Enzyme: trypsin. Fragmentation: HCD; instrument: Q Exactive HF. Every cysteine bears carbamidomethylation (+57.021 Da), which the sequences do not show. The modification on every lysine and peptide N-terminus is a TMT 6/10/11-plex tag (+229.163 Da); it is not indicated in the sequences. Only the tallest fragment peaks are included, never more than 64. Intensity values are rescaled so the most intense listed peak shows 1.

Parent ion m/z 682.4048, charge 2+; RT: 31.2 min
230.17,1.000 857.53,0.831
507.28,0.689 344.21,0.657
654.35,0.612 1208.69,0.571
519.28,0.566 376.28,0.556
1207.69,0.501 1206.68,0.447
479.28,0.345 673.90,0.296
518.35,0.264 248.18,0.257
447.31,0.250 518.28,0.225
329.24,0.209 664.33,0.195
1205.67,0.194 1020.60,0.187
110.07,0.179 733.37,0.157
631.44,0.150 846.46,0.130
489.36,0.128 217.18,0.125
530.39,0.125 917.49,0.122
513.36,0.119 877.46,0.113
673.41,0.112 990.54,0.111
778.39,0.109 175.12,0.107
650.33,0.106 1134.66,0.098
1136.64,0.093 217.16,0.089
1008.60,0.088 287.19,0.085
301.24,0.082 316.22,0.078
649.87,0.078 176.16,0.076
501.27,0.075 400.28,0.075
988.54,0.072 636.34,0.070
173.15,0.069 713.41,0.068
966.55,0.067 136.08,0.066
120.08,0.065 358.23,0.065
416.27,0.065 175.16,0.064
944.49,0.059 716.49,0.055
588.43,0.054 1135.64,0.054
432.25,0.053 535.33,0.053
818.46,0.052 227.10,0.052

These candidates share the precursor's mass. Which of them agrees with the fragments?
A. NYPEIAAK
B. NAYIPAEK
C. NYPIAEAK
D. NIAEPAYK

Select A (NYPEIAAK). Matched b and y ions stand at 12 for A, 5 for B, 8 for C and 4 for D.

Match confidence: 99%
Assigned peaks: immonium Y 136.08; whole tag 230.17; y4++ 316.22; b1 344.21; y1 376.28; y2 447.31; a2 479.28; b2 507.28; y3 518.35; y4 631.44; parent-H2O++ 673.41; parent-NH3++ 673.90; b4 733.37; a5 818.46; b5 846.46; y6 857.53; b6 917.49; y7 1020.60